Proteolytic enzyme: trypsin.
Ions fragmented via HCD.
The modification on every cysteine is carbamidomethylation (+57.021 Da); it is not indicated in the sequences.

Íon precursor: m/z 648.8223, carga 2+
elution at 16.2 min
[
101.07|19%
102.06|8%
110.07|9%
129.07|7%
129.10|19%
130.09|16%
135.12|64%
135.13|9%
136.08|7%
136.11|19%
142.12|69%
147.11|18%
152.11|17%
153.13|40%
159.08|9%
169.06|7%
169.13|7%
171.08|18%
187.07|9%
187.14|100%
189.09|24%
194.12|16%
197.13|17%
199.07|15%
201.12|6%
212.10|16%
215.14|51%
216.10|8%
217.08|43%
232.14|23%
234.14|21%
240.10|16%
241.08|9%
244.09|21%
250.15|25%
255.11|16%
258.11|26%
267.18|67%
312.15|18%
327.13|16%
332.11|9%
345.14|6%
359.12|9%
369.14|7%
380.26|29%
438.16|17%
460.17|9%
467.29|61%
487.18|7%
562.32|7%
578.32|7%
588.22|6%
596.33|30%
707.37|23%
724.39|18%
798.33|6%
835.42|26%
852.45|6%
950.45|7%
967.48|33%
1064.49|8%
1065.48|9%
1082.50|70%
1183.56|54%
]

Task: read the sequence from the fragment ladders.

The precursor sits at m/z 648.8223 with charge 2+, so the neutral mass is 1295.630 Da.

The y ions, taken from the C-terminus, build up from water plus a proton (19.018):
y1 153.13: +134.11 = K(+6.02)
y2 267.18: +114.05 = N
y3 380.26: +113.08 = L/I
y4 467.29: +87.03 = S
y5 596.33: +129.04 = E
y6 724.39: +128.06 = Q
y7 852.45: +128.06 = Q
y8 967.48: +115.03 = D
y9 1082.50: +115.02 = D
y10 1183.56: +101.06 = T
Taking the last y ion from MH+ leaves 113.08 = L/I

Calculated mass 1295.630 Da; matched peptide ITDDQQESLNK(+6.02). Caveat: nothing in these steps tells L from I.

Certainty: very high, 99%
Peak identities: 101.07 -> imm(Q) | 102.06 -> imm(E) | 135.12 -> y1-H2O | 136.11 -> y1-NH3 | 153.13 -> y1 | 187.14 -> a2 | 189.09 -> int. TD-CO | 197.13 -> b2-H2O | 199.07 -> int. TD-H2O | 201.12 -> int. SL | 215.14 -> b2 | 216.10 -> int. DQ-CO | 217.08 -> int. TD | 240.10 -> int. QE-H2O | 244.09 -> int. DQ | 250.15 -> y2-NH3 | 258.11 -> int. QE | 267.18 -> y2 | 312.15 -> b3-H2O | 327.13 -> int. QES-H2O | 332.11 -> int. TDD | 345.14 -> int. QES | 359.12 -> int. DDQ | 380.26 -> y3 | 460.17 -> int. TDDQ | 467.29 -> y4 | 487.18 -> int. DDQQ | 578.32 -> y5-H2O | 596.33 -> y5 | 707.37 -> y6-NH3 | 724.39 -> y6 | 835.42 -> y7-NH3 | 852.45 -> y7 | 950.45 -> y8-NH3 | 967.48 -> y8 | 1064.49 -> y9-H2O | 1065.48 -> y9-NH3 | 1082.50 -> y9 | 1183.56 -> y10